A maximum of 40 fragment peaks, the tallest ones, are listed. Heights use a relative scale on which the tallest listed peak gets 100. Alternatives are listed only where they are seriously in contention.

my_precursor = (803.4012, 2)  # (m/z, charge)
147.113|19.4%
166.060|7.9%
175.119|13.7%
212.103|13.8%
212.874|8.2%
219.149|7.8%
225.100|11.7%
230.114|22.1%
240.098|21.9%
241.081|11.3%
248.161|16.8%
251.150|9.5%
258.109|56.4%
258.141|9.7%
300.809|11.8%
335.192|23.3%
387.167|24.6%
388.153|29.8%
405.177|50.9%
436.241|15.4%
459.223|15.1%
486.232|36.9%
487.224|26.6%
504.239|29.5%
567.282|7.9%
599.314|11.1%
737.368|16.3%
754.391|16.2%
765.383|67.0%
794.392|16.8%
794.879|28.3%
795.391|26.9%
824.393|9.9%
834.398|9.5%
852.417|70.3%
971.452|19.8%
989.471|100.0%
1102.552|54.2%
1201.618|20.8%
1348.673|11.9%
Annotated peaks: 147.113 y1; 248.161 y2; 335.192 y3; 436.241 y4; 567.282 y5; 765.383 y7; 852.417 y8; 989.471 y9; 1102.552 y10; 1201.618 y11; 1348.673 y12; 258.109 b2; 405.177 b3; 504.239 b4; 754.391 b6; 834.398 y8-H2O; 971.452 y9-H2O; 240.098 b2-H2O; 241.081 b2-NH3; 387.167 b3-H2O; 388.153 b3-NH3; 486.232 b4-H2O; 487.224 b4-NH3; 599.314 b5-H2O; 737.368 b6-NH3; 824.393 b7-NH3; 230.114 a2; 794.392 p-H2O++; 794.879 p-NH3++; 225.100 internal HS; 251.150 internal IH
Proposed sequence: QEFVIHSPTMTSTK, probability 0.99
Calculated mass: 1604.7868 Da
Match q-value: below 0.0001
Source protein: Acyl-coenzyme A oxidase (Acox2, A6K0B3)
Residues: 233-246
Measured neutral mass: 1604.788 Da
Order not fixed by the main ion series: Q1-E2, P8-T9

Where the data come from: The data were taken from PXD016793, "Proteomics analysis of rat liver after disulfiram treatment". The biological material was derived from Rattus norvegicus. Sample conditions: strain: Sprague-Dawley; material: liver; treatment: none (standard diet alone); dose: 0 mg/kg body weight; medium: standard diet; time: 12 weeks. For digestion, trypsin was used. The instrument in this experiment was Q Exactive; ions were fragmented by HCD.